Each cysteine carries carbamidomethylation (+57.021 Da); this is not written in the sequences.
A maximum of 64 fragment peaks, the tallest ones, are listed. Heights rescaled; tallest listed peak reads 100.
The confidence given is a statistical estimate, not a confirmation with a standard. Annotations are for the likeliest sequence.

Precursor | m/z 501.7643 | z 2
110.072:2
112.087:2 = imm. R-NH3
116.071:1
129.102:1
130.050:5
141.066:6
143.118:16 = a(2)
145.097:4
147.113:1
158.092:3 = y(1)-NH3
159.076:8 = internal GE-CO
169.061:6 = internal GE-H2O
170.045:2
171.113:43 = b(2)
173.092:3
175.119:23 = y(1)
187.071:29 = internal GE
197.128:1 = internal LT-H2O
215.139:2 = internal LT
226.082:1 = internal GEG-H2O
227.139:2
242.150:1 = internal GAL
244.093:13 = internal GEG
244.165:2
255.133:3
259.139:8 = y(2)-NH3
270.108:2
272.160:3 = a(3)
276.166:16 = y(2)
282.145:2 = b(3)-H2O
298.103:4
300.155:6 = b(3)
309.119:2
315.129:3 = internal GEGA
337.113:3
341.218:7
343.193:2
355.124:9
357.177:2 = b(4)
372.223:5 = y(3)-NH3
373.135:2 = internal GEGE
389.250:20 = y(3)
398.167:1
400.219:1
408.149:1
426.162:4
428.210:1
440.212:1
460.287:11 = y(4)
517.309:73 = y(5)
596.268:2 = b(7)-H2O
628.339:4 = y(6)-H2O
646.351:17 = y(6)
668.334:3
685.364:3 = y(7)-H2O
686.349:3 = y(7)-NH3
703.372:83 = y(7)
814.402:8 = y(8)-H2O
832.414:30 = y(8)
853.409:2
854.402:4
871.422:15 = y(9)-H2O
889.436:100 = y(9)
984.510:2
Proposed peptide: LGEGEGALTR
Reliability: very high, 99%
Chemical formula: C41H71N13O16 | Theoretical neutral mass: 1001.5142 Da | Intensity explained: 87% | Bond coverage: 9 of 9 | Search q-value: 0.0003 | Observed mass: 1001.514 Da

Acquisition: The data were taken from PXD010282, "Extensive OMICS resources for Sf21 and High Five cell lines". Species listed for the study: Spodoptera frugiperda and Trichoplusia ni. The sample: strain: Sf21; material: cells; extract: tryptic peptides, high pH reversed-phase prefractionated; method: MaxQuant Andromeda peak list, HCD FTMS. Peptides were generated by digestion with trypsin. The software merged each recognised isotope cluster into one peak at charge 1.